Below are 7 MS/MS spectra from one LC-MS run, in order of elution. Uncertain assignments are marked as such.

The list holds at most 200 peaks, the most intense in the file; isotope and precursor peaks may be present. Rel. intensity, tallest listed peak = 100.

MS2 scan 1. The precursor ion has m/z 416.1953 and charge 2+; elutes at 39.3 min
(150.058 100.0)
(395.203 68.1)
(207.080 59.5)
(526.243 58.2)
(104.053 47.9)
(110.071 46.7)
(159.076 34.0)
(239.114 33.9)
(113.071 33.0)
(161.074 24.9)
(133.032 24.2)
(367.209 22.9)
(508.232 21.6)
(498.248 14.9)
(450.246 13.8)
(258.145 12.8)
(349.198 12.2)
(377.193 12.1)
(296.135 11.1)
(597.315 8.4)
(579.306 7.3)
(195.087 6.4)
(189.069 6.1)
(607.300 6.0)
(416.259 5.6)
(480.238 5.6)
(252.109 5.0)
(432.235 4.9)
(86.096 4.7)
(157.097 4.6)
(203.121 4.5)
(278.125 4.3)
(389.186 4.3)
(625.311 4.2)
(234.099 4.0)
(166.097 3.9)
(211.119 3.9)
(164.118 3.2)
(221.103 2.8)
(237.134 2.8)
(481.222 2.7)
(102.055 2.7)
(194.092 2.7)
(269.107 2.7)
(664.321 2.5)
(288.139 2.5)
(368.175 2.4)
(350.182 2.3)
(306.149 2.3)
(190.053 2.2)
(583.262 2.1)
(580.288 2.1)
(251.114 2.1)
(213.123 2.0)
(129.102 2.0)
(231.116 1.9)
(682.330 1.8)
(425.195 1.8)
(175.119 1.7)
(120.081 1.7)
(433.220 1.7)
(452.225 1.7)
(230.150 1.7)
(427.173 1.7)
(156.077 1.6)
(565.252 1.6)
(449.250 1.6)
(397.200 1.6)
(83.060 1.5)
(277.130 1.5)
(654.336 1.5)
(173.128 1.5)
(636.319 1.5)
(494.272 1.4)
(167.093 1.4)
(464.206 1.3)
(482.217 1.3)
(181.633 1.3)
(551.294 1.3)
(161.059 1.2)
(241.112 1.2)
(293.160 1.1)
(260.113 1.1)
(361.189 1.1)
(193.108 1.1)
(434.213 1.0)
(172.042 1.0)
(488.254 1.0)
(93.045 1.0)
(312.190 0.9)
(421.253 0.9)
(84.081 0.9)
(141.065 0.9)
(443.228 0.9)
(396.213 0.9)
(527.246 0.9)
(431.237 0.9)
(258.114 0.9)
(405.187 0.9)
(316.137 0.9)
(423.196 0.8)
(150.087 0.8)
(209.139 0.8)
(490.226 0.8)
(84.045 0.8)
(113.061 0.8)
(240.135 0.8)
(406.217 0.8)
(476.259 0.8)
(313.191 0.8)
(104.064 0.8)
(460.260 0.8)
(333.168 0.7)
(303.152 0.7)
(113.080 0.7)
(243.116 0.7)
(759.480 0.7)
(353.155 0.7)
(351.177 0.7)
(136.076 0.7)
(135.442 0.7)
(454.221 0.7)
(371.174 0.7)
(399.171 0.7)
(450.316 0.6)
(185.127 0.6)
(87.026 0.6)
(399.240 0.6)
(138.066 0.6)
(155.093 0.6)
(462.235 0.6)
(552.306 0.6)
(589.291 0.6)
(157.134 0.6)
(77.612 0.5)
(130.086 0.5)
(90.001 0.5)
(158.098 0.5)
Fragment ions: y1 (150.058), b4 (395.203), y2 (207.080), b5 (526.243), M immonium (104.053), H immonium (110.071), internal TG (159.076), b2 (239.114), a4 (367.209), b5-H2O (508.232), a5 (498.248), internal TGV (258.145), b4-H2O (377.193), b3 (296.135), a6 (597.315), y2-H2O (189.069), b6-H2O (607.300), internal GV (157.097), internal VM-CO (203.121), b3-H2O (278.125), internal TGVM (389.186), b6 (625.311), a2 (211.119), b2-H2O (221.103), b7-H2O (664.321), y3-H2O (288.139), y3 (306.149), internal GV-CO (129.102), internal VM (231.116), b7 (682.330), a7 (654.336), internal TG-H2O (141.065), b5 isotope (527.246), internal TGV-H2O (240.135)
Putative IDs:
1. HTGVMVGM (prob. 0.99)

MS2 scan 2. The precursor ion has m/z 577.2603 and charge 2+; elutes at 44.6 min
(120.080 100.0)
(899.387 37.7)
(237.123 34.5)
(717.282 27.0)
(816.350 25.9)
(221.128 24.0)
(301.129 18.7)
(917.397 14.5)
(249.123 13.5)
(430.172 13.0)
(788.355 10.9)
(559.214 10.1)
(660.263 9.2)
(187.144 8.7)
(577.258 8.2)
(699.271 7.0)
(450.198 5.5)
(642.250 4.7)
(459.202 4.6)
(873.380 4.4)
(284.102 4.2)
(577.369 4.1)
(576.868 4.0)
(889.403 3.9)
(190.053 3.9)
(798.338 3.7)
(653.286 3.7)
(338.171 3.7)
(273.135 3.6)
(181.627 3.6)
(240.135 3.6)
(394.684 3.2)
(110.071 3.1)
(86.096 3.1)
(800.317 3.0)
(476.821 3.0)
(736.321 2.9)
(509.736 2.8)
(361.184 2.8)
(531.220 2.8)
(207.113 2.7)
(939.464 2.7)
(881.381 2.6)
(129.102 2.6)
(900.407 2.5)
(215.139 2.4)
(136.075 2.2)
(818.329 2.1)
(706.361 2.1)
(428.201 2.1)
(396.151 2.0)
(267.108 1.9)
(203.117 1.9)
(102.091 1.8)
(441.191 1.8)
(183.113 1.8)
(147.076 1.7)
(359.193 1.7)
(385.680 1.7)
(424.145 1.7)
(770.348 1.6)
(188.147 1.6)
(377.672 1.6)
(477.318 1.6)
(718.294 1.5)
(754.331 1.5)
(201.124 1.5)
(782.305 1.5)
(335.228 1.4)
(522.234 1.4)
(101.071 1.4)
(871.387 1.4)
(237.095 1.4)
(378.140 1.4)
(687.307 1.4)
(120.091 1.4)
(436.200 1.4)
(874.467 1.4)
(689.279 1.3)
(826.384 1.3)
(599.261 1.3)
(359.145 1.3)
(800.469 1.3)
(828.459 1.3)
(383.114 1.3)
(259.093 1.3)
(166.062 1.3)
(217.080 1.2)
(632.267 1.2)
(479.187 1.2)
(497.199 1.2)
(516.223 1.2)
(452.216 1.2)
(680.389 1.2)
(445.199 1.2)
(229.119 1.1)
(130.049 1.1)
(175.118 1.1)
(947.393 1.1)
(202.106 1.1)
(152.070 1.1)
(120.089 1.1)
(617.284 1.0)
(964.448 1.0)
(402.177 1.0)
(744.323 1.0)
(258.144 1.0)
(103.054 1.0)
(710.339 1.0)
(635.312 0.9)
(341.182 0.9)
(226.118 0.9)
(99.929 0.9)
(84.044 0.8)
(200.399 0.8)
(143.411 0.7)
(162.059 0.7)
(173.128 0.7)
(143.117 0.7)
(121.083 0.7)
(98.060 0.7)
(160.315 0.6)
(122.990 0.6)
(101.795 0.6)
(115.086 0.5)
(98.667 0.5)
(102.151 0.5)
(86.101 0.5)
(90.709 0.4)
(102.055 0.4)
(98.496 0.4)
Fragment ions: F immonium (120.080), b8-H2O (899.387), y2 (237.123), b6 (717.282), b7 (816.350), internal TF-CO (221.128), b2 (301.129), b8 (917.397), internal TF (249.123), b3 (430.172), a7 (788.355), b4 (559.214), b5 (660.263), precursor^2+ (577.258), b6-H2O (699.271), b8-H2O^2+ (450.198), b5-H2O (642.250), b8^2+ (459.202), a8 (889.403), b7-H2O (798.338), y3 (338.171), a2 (273.135), internal TGV-H2O (240.135), H immonium (110.071), a4 (531.220), Y immonium (136.075), internal HEE (396.151), internal HE (267.108), internal VT-H2O (183.113), internal TGVT (359.193), internal VT (201.124), internal HEE-H2O (378.140), b6^2+ (359.145), internal EE (259.093), a5 (632.267), internal HEET (497.199), a3 (402.177), internal TGV (258.144), E-H2O immonium (84.044), internal VT-CO (173.128), F immonium isotope (121.083), E immonium (102.055)
Putative IDs:
1. YHEETGVTFA (prob. 0.99)

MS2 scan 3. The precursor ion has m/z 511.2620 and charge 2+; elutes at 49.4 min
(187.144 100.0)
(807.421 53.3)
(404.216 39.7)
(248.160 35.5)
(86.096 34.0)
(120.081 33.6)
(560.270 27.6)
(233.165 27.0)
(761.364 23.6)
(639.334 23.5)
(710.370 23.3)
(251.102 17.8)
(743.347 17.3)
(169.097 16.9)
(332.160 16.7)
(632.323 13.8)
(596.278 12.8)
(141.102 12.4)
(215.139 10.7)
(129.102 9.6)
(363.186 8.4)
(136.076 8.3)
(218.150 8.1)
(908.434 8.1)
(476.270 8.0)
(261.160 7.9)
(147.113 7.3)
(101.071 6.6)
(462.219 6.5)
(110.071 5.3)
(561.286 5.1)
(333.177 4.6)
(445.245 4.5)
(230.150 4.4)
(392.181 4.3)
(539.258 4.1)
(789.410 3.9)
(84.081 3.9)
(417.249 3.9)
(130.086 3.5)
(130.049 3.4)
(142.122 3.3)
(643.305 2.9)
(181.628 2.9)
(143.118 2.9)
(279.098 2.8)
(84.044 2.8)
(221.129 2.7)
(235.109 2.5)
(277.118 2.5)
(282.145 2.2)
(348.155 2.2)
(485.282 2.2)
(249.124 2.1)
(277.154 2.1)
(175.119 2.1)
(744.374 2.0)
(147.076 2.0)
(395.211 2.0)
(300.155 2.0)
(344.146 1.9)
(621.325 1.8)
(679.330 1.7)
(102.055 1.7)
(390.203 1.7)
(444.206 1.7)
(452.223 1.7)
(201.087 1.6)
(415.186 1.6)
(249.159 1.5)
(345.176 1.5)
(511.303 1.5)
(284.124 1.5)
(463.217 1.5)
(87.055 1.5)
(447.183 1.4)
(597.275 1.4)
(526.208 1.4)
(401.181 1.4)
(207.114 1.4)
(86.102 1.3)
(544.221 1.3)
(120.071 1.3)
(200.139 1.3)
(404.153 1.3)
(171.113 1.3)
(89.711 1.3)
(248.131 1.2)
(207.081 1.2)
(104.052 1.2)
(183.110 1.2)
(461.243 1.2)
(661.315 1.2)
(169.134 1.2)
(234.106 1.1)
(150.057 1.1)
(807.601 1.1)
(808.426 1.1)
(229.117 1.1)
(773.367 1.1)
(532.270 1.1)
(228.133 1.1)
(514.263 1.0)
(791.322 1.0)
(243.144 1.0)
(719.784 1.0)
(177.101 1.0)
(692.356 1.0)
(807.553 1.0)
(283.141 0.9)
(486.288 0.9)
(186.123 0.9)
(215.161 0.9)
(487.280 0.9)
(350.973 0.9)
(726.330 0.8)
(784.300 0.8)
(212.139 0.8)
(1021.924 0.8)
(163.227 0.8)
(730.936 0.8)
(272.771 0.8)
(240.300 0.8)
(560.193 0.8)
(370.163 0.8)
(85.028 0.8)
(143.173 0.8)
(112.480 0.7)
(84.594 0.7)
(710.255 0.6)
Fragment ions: L/I immonium (86.096), F immonium (120.081), a2 (233.165), y7 (761.364), y6 (632.323), y1-H2O (129.102), y2 (218.150), y8 (908.434), b2 (261.160), y1 (147.113), y4 (462.219), y5 (561.286), y3 (333.177), K-NH3 immonium (84.081), y1-NH3 (130.086), E-H2O immonium (84.044), internal EAV-H2O (282.145), internal FEA (348.155), internal EAV (300.155), internal VED (344.146), E immonium (102.055), b3 (390.203), y4-H2O (444.206), y2-H2O (200.139), b4 (461.243)
Putative IDs:
1. LFEAVEDAK (prob. 0.99)

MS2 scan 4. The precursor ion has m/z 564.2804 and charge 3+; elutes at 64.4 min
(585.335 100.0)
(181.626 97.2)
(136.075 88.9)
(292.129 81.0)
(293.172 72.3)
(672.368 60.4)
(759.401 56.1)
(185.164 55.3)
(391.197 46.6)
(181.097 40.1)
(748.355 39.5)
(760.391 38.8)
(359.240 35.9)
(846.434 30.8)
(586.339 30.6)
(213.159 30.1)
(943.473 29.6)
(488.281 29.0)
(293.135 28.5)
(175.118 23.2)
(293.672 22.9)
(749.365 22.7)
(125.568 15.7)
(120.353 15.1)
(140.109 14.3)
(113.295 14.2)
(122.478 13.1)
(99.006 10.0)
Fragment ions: y5 (585.335), Y immonium (136.075), b2 (292.129), y5^2+ (293.172), y6 (672.368), y7 (759.401), internal VL-CO (185.164), b3 (391.197), b6 (748.355), y3 (359.240), y8 (846.434), y5 isotope (586.339), internal VL (213.159), y9 (943.473), y4 (488.281), b2 isotope (293.135), y1 (175.118), y5^2+ isotope (293.672), b6 isotope (749.365)
Putative IDs:
1. YQVLEDPSSSPEAIR (prob. 0.99)

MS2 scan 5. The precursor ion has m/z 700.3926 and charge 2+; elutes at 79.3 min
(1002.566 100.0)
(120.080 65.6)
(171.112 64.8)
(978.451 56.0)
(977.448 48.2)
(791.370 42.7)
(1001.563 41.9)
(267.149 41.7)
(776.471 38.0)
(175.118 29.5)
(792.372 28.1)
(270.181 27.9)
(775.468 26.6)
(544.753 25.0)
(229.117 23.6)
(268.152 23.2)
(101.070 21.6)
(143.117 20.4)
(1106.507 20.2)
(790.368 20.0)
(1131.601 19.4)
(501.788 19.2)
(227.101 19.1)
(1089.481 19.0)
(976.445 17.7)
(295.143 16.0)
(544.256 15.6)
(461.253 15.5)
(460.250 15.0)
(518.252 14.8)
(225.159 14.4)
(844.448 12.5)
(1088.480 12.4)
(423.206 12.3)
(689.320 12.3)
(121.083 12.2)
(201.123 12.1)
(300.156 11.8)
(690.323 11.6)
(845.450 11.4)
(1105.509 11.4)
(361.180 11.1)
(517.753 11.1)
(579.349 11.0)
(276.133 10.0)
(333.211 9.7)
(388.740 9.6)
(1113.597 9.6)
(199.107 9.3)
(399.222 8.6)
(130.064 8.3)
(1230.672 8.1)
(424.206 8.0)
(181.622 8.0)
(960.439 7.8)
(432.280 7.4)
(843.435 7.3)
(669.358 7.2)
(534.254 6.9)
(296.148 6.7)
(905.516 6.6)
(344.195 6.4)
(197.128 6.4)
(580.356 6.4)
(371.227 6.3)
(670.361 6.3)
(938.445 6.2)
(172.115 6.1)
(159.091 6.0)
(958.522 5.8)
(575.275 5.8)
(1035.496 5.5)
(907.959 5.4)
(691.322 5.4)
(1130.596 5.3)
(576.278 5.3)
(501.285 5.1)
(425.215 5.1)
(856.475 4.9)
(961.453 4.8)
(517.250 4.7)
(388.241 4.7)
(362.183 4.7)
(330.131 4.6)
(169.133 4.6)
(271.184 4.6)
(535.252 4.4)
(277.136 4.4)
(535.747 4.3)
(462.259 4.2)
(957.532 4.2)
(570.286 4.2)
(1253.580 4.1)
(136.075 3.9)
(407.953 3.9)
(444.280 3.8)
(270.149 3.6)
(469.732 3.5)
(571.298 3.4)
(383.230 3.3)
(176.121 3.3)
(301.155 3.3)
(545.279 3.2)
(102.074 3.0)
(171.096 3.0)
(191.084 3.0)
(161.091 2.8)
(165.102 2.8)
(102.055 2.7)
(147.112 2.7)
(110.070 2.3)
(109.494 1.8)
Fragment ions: F immonium (120.080), b2 (171.112), y9 (1001.563), b3 (270.181), y7 (775.468), a2 (143.117), F immonium isotope (121.083), internal AVE (300.156), y5 (579.349), y3 (333.211), b4 (399.222), y4 (432.280), internal PEPVFV (669.358), internal PVF (344.195), y5 isotope (580.356), a4 (371.227), internal PEPVFV isotope (670.361), b2 isotope (172.115), y10 (1130.596), y9^2+ (501.285), y7^2+ (388.241), b3 isotope (271.184), internal PEPVF (570.286), E immonium (102.055), y1 (147.112)
Putative IDs:
1. VAVEPEPVFVSVK (prob. 0.99)

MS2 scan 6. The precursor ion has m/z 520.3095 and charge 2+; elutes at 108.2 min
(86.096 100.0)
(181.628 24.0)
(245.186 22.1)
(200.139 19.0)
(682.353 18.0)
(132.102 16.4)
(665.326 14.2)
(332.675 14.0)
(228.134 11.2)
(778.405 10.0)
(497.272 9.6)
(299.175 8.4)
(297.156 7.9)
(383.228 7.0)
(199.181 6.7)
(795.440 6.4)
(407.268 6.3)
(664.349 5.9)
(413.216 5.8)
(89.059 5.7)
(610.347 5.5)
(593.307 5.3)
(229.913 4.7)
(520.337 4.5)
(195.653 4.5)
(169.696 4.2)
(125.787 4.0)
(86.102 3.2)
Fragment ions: L/I immonium (86.096), y2 (245.186), a2 (200.139), b7 (682.353), y1 (132.102), b7-NH3 (665.326), b2 (228.134), b8-NH3 (778.405), b3 (299.175), internal PTAL (383.228), b8 (795.440), b7-H2O (664.349), b4 (413.216), b6-H2O (593.307)
Putative IDs:
1. NLANPTALLL (prob. 0.99)

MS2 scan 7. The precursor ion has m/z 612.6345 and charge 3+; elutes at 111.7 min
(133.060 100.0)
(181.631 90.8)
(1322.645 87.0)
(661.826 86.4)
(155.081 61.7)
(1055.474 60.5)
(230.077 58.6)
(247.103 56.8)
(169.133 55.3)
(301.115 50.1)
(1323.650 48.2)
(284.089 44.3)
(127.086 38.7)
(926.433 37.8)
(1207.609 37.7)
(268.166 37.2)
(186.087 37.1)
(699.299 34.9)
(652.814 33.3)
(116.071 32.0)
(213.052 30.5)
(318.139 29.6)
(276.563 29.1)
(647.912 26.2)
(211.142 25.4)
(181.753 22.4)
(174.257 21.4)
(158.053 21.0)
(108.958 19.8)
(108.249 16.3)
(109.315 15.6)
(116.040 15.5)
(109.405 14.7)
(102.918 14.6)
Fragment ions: y1 (133.060), b12 (1322.645), b12^2+ (661.826), b2 (155.081), y2-NH3 (230.077), y2 (247.103), y3-NH3 (301.115), b12 isotope (1323.650), a2 (127.086), b11 (1207.609), b3 (268.166), internal AN (186.087), b12-H2O^2+ (652.814), y3 (318.139), internal PI (211.142)
Putative IDs:
1. GPIENLFDHIADPVANN (prob. 0.45)
2. GPIENLFDHLADPVANN (prob. 0.45)

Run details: Source species: Arabidopsis thaliana. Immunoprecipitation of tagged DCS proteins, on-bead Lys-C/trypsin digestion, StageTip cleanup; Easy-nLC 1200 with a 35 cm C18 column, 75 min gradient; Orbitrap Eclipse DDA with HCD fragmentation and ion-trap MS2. Sample conditions: genotype: DCS2 overexpression (YFP tag); treatment: immunoprecipitation bait DCS2 (YFP tag). Proteins were subjected to digestion with trypsin. These are HCD spectra.